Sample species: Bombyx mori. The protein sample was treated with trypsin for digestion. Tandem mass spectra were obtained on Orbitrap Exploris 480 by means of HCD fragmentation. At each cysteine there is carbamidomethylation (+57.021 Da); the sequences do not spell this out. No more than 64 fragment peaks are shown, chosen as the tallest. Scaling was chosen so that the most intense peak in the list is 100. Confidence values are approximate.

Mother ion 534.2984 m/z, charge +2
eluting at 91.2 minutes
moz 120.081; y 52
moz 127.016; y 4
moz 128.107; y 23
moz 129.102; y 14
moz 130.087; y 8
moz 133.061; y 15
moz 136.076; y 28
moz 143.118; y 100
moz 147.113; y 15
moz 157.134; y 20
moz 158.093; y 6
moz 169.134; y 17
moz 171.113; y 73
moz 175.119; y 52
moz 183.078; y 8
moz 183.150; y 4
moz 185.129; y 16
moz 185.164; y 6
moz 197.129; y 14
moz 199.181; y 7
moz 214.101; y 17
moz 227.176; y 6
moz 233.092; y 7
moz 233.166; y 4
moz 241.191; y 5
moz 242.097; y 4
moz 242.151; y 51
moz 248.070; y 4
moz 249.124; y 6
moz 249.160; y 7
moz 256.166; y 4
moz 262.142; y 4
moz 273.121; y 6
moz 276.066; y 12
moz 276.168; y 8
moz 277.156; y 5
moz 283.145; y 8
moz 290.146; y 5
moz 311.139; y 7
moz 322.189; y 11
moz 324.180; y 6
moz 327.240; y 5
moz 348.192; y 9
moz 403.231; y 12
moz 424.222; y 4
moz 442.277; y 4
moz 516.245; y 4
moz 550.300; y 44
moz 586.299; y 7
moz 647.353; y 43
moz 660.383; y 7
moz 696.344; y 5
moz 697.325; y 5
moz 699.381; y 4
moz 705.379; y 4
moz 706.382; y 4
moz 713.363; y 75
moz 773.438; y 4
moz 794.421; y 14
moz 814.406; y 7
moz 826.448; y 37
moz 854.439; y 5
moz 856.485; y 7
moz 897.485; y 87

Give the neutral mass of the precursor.
Computed: 1066.582 Da. Method: (m/z − 1.00728) × 2.

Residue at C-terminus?
It is arginine (R).

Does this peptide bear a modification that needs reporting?
Modifications to report: none.

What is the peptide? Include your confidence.
AVALYFIDR
Estimated probability: 99%
Competing matches: none in contention

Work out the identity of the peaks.
a_2 (143.118) | y_7 (897.485) | y_5 (713.363) | b_2 (171.113) | Imm-F (120.081) | y_1 (175.119) | b_3 (242.151) | y_4 (550.300) | b_6-H2O (647.353) | y_6 (826.448) | Imm-Y (136.076) | int AL-CO (157.134) | int AL (185.129) | y_3 (403.231) | int ALY (348.192) | int YF-CO (283.145) | int YF (311.139) | int LY-CO (249.160) | y_2-NH3 (273.121) | y_1-NH3 (158.093) | y_2 (290.146) | int LY (277.156) | int LYF (424.222)

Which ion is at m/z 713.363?
Identity of m/z 713.363: y_5 - the last 5 residues (YFIDR), charge 1+.

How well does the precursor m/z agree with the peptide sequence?
Error +1.0 ppm vs. calculated m/z 534.2978.

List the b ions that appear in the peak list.
b2 and b3.

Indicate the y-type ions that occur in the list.
y1, y2, y3, y4, y5, y6 and y7.